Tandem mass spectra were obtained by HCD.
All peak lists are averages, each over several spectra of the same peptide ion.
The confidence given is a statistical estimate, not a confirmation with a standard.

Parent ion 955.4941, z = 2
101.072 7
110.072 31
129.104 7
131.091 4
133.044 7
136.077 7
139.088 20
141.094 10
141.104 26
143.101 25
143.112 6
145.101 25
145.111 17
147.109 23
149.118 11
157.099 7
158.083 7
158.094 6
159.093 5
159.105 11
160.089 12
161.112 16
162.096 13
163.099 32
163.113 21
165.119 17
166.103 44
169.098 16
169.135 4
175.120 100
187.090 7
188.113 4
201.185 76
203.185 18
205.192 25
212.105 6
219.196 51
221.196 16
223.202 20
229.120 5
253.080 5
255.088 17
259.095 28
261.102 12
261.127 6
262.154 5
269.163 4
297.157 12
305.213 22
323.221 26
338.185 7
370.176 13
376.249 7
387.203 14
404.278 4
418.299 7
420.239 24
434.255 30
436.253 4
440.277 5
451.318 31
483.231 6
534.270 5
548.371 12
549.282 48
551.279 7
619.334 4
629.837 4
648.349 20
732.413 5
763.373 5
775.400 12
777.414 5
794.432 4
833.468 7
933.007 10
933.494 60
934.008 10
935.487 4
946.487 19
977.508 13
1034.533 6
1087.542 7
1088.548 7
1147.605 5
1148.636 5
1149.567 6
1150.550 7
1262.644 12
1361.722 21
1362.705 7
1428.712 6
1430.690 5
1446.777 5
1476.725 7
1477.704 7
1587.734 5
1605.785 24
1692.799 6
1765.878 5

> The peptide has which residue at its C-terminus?
Arginine, symbol R.

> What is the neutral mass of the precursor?
In daltons, 1908.974, from (m/z − 1.00728) × 2.

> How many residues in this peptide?
It has 14 residues.

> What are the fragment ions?
mz,ion
175.120,y1
387.203,y3
534.270,y4
763.373,y6
933.494,y8
1149.567,y10
1262.644,y11
1361.722,y12
1476.725,y13
434.255,b1
549.282,b2
648.349,b3
977.508,b6
1034.533,b7
1147.605,b8
158.094,y1-NH3
370.176,y3-NH3
946.487,precursor-H2O++
101.072,imm Q
305.213,whole tag
1362.705,y12 M+1

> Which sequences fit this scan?
[iTRAQ8plex]-EDVLTDGIQTFPDR
Probability: 99%

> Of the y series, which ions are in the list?
y1, y3, y4, y6, y8, y10, y11, y12 and y13.